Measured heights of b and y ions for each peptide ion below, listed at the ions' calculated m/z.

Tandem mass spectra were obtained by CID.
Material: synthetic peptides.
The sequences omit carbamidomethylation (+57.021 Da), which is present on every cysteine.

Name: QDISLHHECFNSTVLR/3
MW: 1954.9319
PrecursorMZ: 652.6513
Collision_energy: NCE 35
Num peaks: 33
244.093 6 b(2)
288.179 7 y(5)(2+)
288.203 7 y(2)
345.201 1 y(6)(2+)
357.177 5 b(3)
387.271 12 y(3)
416.209 2 b(7)(2+)
418.735 2 y(7)(2+)
444.209 3 b(4)
480.730 3 b(8)(2+)
488.319 25 y(4)
498.750 5 y(8)(2+)
557.293 2 b(5)
560.746 3 b(9)(2+)
563.271 15 y(9)(2+)
575.351 43 y(5)
631.801 81 y(10)(2+)
634.280 14 b(10)(2+)
689.394 26 y(6)
691.301 13 b(11)(2+)
694.352 6 b(6)
700.330 80 y(11)(2+)
785.341 2 b(13)(2+)
800.388 90 y(13)(2+)
831.411 9 b(7)
834.875 3 b(14)(2+)
836.462 23 y(7)
856.930 100 y(14)(2+)
891.417 5 b(15)(2+)
960.453 1 b(8)
996.493 18 y(8)
1125.536 9 y(9)
1262.595 2 y(10)

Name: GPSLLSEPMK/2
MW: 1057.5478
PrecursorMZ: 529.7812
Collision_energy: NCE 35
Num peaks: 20
155.081 2 b(2)
242.114 8 b(3)
278.153 1 y(2)
296.144 3 y(5)(2+)
355.198 11 b(4)
375.206 26 y(3)
409.228 1 y(7)(2+)
452.744 2 y(8)(2+)
468.282 27 b(5)
501.270 7 y(9)(2+)
504.249 24 y(4)
555.314 9 b(6)
591.281 100 y(5)
684.356 11 b(7)
704.365 88 y(6)
781.409 1 b(8)
817.449 18 y(7)
904.481 22 y(8)
912.450 9 b(9)
1001.534 1 y(9)

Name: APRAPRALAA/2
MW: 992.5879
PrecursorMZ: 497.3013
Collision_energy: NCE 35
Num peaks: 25
161.092 2 y(2)
169.097 1 b(2)
247.148 1 b(5)(2+)
251.161 1 y(5)(2+)
274.176 1 y(3)
299.687 1 y(6)(2+)
325.198 24 b(3)
335.206 1 y(7)(2+)
345.213 1 y(4)
360.717 5 b(7)(2+)
396.235 7 b(4)
413.256 15 y(8)(2+)
417.259 10 b(8)(2+)
452.777 48 b(9)(2+)
461.783 100 y(9)(2+)
493.288 1 b(5)
501.314 1 y(5)
598.367 16 y(6)
649.389 1 b(6)
669.404 28 y(7)
720.426 1 b(7)
825.505 1 y(8)
833.510 1 b(8)
904.548 1 b(9)
922.558 1 y(9)

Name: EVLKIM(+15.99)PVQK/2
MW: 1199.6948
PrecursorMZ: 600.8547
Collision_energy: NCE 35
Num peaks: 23
229.118 14 b(2)
275.171 12 y(2)
292.194 1 b(5)(2+)
342.202 10 b(3)
366.210 1 y(6)(2+)
374.240 4 y(3)
414.238 6 b(7)(2+)
430.257 32 y(7)(2+)
470.297 10 b(4)
471.293 59 y(4)
486.799 92 y(8)(2+)
527.802 37 b(9)(2+)
536.333 25 y(9)(2+)
583.381 46 b(5)
618.328 53 y(5)
730.417 17 b(6)
731.412 100 y(6)
827.470 3 b(7)
859.507 32 y(7)
926.538 15 b(8)
972.591 18 y(8)
1054.597 25 b(9)
1071.659 6 y(9)

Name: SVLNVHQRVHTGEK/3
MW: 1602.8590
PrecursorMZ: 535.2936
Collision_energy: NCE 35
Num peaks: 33
167.092 1 y(3)(2+)
187.108 4 b(2)
276.155 1 y(2)
286.145 1 y(5)(2+)
300.192 1 b(3)
325.685 1 b(6)(2+)
333.177 1 y(3)
389.714 1 b(7)(2+)
413.730 2 y(7)(2+)
414.235 1 b(4)
434.225 3 y(4)
467.764 3 b(8)(2+)
477.759 9 y(8)(2+)
513.303 6 b(5)
517.299 9 b(9)(2+)
546.289 9 y(9)(2+)
571.283 1 y(5)
585.828 1 b(10)(2+)
595.823 7 y(10)(2+)
636.352 3 b(11)(2+)
650.362 2 b(6)
652.845 19 y(11)(2+)
664.863 1 b(12)(2+)
670.352 1 y(6)
709.387 100 y(12)(2+)
729.384 11 b(13)(2+)
758.921 1 y(13)(2+)
778.421 1 b(7)
826.453 1 y(7)
934.522 1 b(8)
954.512 1 y(8)
1033.590 1 b(9)
1091.570 1 y(9)

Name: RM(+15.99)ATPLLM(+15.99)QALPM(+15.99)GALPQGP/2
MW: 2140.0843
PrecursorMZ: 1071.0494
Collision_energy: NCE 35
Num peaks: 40
301.151 1 y(3)
304.144 1 b(2)
375.181 1 b(3)
398.203 33 y(4)
476.229 7 b(4)
511.287 8 y(5)
573.281 1 b(5)
573.294 1 b(10)(2+)
582.325 1 y(6)
639.346 1 y(7)
686.365 4 b(6)
751.880 1 b(13)(2+)
780.391 1 b(14)(2+)
786.381 2 y(8)
799.449 6 b(7)
815.909 2 b(15)(2+)
872.451 14 b(16)(2+)
883.434 86 y(9)
920.978 4 b(17)(2+)
946.485 7 b(8)
985.007 18 b(18)(2+)
996.518 10 y(10)
1013.518 29 b(19)(2+)
1074.543 1 b(9)
1145.581 10 b(10)
1195.614 9 y(12)
1258.665 100 b(11)
1342.649 5 y(13)
1355.717 2 b(12)
1455.733 3 y(14)
1502.753 4 b(13)
1559.774 1 b(14)
1568.818 1 y(15)
1630.811 10 b(15)
1665.870 9 y(16)
1743.895 75 b(16)
1766.918 1 y(17)
1837.955 1 y(18)
1840.948 1 b(17)
1984.990 1 y(19)

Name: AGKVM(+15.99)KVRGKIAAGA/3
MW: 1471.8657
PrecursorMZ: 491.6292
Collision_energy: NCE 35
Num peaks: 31
147.076 3 y(2)
218.114 4 y(3)
257.161 6 b(3)
265.668 1 y(6)(2+)
289.151 1 y(4)
356.229 15 b(4)
365.718 1 b(7)(2+)
372.230 8 y(8)(2+)
402.235 1 y(5)
421.764 30 y(9)(2+)
472.279 13 b(9)(2+)
485.811 100 y(10)(2+)
503.265 3 b(5)
530.330 1 y(6)
536.326 8 b(10)(2+)
559.329 31 y(11)(2+)
587.351 34 y(7)
592.868 12 b(11)(2+)
608.863 96 y(12)(2+)
628.387 23 b(12)(2+)
631.360 3 b(6)
663.906 39 b(13)(2+)
672.911 18 y(13)(2+)
692.416 14 b(14)(2+)
701.422 26 y(14)(2+)
730.428 1 b(7)
743.452 3 y(8)
842.521 1 y(9)
886.529 1 b(8)
943.551 1 b(9)
1071.646 1 b(10)

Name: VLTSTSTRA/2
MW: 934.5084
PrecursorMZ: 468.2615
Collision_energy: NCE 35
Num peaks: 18
213.160 40 b(2)
246.156 2 y(2)
268.145 1 y(5)(2+)
314.207 14 b(3)
347.204 7 y(3)
362.185 10 y(7)(2+)
401.239 6 b(4)
418.727 3 y(8)(2+)
423.738 48 b(8)(2+)
434.236 21 y(4)
502.287 7 b(5)
535.283 13 y(5)
589.319 2 b(6)
622.315 22 y(6)
690.367 1 b(7)
723.363 100 y(7)
836.447 2 y(8)
846.468 1 b(8)

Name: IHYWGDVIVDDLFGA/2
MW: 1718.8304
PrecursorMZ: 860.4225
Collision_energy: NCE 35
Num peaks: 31
251.150 1 b(2)
294.145 3 y(3)
407.229 2 y(4)
414.214 4 b(3)
436.208 1 b(7)(2+)
522.256 3 y(5)
542.285 3 b(9)(2+)
600.293 2 b(4)
637.283 22 y(6)
657.312 8 b(11)(2+)
657.314 8 b(5)
713.854 8 b(12)(2+)
736.351 32 y(7)
772.341 9 b(6)
787.388 23 b(13)(2+)
803.880 12 y(14)(2+)
815.899 100 b(14)(2+)
849.435 12 y(8)
871.410 12 b(7)
948.504 4 y(9)
984.494 30 b(8)
1063.531 1 y(10)
1083.562 40 b(9)
1120.552 4 y(11)
1198.589 3 b(10)
1306.631 12 y(12)
1313.616 9 b(11)
1426.700 9 b(12)
1469.695 1 y(13)
1573.769 1 b(13)
1630.790 1 b(14)

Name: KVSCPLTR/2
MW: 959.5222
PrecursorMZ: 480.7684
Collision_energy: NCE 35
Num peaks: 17
175.119 2 y(1)
228.171 5 b(2)
276.167 1 y(2)
315.203 2 b(3)
323.671 1 y(5)(2+)
367.187 1 y(6)(2+)
389.251 1 y(3)
393.713 1 b(7)(2+)
416.721 2 y(7)(2+)
475.233 2 b(4)
486.303 14 y(4)
572.286 1 b(5)
646.334 11 y(5)
685.370 1 b(6)
733.366 100 y(6)
786.418 3 b(7)
832.435 59 y(7)

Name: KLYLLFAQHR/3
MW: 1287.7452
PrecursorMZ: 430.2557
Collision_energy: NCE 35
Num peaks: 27
156.593 3 y(2)(2+)
175.119 10 y(1)
203.128 1 b(3)(2+)
220.622 3 y(3)(2+)
242.186 2 b(2)
256.140 18 y(4)(2+)
312.178 27 y(2)
316.213 1 b(5)(2+)
329.675 50 y(5)(2+)
386.217 15 y(6)(2+)
405.250 3 b(3)
440.236 44 y(3)
442.759 13 y(7)(2+)
489.295 1 b(8)(2+)
511.274 67 y(4)
518.334 21 b(4)
524.290 100 y(8)(2+)
557.824 8 b(9)(2+)
580.832 76 y(9)(2+)
631.418 47 b(5)
658.342 40 y(5)
771.426 7 y(6)
778.486 16 b(6)
849.523 3 b(7)
884.510 2 y(7)
977.582 1 b(8)
1047.573 1 y(8)

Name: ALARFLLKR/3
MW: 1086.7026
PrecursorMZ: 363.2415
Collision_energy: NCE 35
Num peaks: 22
152.111 1 y(2)(2+)
175.119 3 y(1)
185.128 4 b(2)
206.637 1 b(4)(2+)
208.653 1 y(3)(2+)
256.166 1 b(3)
265.195 1 y(4)(2+)
280.171 1 b(5)(2+)
303.214 4 y(2)
336.713 1 b(6)(2+)
338.729 1 y(5)(2+)
393.255 1 b(7)(2+)
412.267 1 b(4)
416.298 9 y(3)
452.298 100 y(7)(2+)
457.303 1 b(8)(2+)
508.840 21 y(8)(2+)
529.382 1 y(4)
559.335 2 b(5)
672.419 2 b(6)
676.450 1 y(5)
785.503 1 b(7)

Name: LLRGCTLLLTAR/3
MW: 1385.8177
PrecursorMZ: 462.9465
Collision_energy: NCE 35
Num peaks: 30
174.106 1 y(3)(2+)
175.119 8 y(1)
227.175 8 b(2)
230.648 8 y(4)(2+)
246.156 12 y(2)
287.190 22 y(5)(2+)
300.668 2 b(5)(2+)
343.732 4 y(6)(2+)
347.204 68 y(3)
351.192 12 b(6)(2+)
383.277 3 b(3)
394.255 42 y(7)(2+)
407.734 100 b(7)(2+)
440.298 5 b(4)
460.288 2 y(4)
464.276 1 b(8)(2+)
474.271 1 y(8)(2+)
520.818 42 b(9)(2+)
571.342 14 b(10)(2+)
573.372 96 y(5)
580.832 3 y(10)(2+)
600.329 3 b(5)
606.860 1 b(11)(2+)
637.374 4 y(11)(2+)
686.456 5 y(6)
701.376 21 b(6)
787.504 1 y(7)
814.460 41 b(7)
927.544 10 b(8)
1040.629 1 b(9)

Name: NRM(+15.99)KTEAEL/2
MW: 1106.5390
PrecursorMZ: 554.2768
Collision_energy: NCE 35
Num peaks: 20
261.145 4 y(2)
271.151 11 b(2)
273.644 1 b(4)(2+)
324.168 2 b(5)(2+)
332.182 4 y(3)
388.690 9 b(6)(2+)
418.187 8 b(3)
419.205 2 y(7)(2+)
424.208 18 b(7)(2+)
461.224 6 y(4)
488.729 100 b(8)(2+)
546.282 86 b(4)
562.272 1 y(5)
647.329 8 b(5)
690.367 2 y(6)
776.372 22 b(6)
837.402 3 y(7)
847.409 21 b(7)
976.452 1 b(8)
993.503 1 y(8)